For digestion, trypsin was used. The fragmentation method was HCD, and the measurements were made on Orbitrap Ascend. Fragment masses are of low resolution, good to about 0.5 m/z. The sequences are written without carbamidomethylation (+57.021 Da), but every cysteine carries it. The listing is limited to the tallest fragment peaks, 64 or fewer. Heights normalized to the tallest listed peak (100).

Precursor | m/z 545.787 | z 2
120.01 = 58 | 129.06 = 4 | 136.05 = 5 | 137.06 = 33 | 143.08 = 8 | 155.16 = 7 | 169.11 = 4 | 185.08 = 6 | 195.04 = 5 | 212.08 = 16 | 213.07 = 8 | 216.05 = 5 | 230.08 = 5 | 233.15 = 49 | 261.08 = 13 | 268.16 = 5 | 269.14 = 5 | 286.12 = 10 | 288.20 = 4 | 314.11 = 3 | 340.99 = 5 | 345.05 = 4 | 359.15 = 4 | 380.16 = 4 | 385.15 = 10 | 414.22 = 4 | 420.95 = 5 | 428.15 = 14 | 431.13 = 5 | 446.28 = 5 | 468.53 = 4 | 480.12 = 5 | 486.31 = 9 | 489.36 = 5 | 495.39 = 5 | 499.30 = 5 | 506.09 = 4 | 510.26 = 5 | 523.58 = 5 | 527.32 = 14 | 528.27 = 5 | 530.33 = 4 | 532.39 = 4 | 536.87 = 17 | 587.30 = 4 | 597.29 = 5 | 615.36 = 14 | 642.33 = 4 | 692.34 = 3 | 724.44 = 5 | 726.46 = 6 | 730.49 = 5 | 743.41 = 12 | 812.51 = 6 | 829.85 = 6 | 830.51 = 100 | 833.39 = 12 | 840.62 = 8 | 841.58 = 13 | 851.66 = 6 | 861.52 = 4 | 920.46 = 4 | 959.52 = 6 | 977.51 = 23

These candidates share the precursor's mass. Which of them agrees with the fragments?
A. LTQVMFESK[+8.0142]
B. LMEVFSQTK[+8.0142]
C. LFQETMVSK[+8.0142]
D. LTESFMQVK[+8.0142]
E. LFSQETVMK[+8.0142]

E = LFSQETVMK[+8.0142].

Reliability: 0.99
Ion assignments:
| m/z | ion |
|---|---|
| 155.16 | y_1 |
| 286.12 | y_2 |
| 385.15 | y_3 |
| 486.31 | y_4 |
| 615.36 | y_5 |
| 743.41 | y_6 |
| 830.51 | y_7 |
| 977.51 | y_8 |
| 489.36 | y_8++ |
| 261.08 | b_2 |
| 137.06 | y_1-H2O |
| 268.16 | y_2-H2O |
| 269.14 | y_2-NH3 |
| 597.29 | y_5-H2O |
| 726.46 | y_6-NH3 |
| 812.51 | y_7-H2O |
| 959.52 | y_8-H2O |
| 587.30 | b_5-H2O |
| 233.15 | a_2 |
| 536.87 | p-H2O++ |
| 120.01 | F immonium |